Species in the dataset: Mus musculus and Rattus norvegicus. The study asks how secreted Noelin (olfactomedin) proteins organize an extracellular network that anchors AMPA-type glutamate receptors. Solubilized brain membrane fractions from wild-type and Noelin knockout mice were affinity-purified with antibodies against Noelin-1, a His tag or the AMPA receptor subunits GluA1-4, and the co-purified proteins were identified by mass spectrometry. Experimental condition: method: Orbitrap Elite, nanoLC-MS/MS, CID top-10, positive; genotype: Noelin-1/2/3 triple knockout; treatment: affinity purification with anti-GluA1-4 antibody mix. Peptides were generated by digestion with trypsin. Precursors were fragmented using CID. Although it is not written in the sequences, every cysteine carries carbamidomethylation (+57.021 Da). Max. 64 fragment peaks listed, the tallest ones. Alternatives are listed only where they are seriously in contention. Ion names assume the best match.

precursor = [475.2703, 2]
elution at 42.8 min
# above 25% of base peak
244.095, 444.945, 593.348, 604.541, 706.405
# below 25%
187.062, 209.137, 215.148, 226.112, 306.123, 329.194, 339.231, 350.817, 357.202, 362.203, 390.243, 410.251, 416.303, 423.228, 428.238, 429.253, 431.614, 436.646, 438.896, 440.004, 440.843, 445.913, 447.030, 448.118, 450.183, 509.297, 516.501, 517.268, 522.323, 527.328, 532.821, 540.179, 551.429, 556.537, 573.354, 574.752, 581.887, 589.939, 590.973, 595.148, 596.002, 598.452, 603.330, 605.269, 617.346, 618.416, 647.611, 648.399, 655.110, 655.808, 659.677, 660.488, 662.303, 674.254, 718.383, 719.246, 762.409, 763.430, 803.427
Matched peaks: 706.41 is y6; 593.35 is y5; 357.20 is b3; 423.23 is y3; 428.24 is b4; 226.11 is b2-H2O; 527.33 is b5; 509.30 is b5-H2O; 329.19 is b6-NH3^2+; 410.25 is b4-H2O; 803.43 is b7
Likeliest peptide: (+27.99)-SKIAVFEK [doubtful]; S(+27.99)KIAVFEK [doubtful]; SK(+27.99)IAVFEK [doubtful]
These differ only in where the modification sits.
Measured neutral mass: 948.526 Da